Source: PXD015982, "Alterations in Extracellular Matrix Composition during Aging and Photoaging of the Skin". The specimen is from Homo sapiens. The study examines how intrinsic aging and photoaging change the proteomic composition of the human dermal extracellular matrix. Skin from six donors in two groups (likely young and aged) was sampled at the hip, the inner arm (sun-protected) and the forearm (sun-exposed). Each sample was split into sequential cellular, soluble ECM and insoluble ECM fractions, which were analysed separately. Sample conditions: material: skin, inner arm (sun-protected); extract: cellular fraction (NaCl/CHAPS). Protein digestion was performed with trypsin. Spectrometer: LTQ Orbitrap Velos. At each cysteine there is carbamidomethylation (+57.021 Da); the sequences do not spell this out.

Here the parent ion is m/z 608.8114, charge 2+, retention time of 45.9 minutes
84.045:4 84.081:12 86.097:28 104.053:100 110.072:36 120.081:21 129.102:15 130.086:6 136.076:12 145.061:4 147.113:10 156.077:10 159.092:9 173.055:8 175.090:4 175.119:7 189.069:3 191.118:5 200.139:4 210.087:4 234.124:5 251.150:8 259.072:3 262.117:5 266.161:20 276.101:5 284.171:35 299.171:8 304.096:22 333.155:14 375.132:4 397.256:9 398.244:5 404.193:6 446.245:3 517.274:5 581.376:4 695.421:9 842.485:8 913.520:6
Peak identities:
147.113 y1
284.171 y2
397.256 y3
581.376 y5
695.421 y6
842.485 y7
913.520 y8
173.055 b2
304.096 b3
375.132 b4
129.102 y1-H2O
130.086 y1-NH3
266.161 y2-H2O
145.061 a2
276.101 a3
189.069 int. GM
234.124 int. FN-CO
251.150 int. IH
262.117 int. FN
299.171 int. NAL
333.155 int. AFN
404.193 int. AFNA
84.081 Imm-K-NH3
86.097 Imm-L/I
104.053 Imm-M
110.072 Imm-H
120.081 Imm-F
Rank 1: DGMAFNALIHK [0.99]
Calculated mass: 1215.6070 Da
Error: +1.0 ppm
Explained intensity: 84%
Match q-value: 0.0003
Source protein: Spectrin beta chain, non-erythrocytic 1 (SPTBN1, Q01082)
Order not shown by the fragments: D1-G2, A7-L8